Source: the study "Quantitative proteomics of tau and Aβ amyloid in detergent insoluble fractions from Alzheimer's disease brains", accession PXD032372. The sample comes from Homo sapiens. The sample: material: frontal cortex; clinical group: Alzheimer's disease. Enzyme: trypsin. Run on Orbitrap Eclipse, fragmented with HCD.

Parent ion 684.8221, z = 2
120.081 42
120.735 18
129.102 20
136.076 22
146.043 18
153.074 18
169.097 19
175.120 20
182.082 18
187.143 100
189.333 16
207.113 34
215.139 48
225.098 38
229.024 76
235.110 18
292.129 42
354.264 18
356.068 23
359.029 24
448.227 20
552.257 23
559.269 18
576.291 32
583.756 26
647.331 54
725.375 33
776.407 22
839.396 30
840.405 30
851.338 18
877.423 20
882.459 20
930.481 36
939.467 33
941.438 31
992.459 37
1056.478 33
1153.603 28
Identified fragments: 175.120 -> y1 +R; 448.227 -> y3 +C(+57.02)L; 576.291 -> y4 +Q; 647.331 -> y5 +A; 941.438 -> y7 +FM(+15.99); 1056.478 -> y8 +D; 559.269 -> y4-17; 992.459 -> y8-64; 583.756 -> y9-18^2; 120.081 -> F immonium
Likeliest peptide: LAQDFM(+15.99)AQC(+57.02)LR [confident, 99%]
Theoretical neutral mass: 1367.6326 Da | Precursor mass error: -2.2 ppm | Share of listed intensity explained: 27% | Bonds covered: 6 of 10 | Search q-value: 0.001 | From protein: Centrosomal protein of 170 kDa protein B (CEP170B, Q9Y4F5) | Location: 499-509 | Organism: Homo sapiens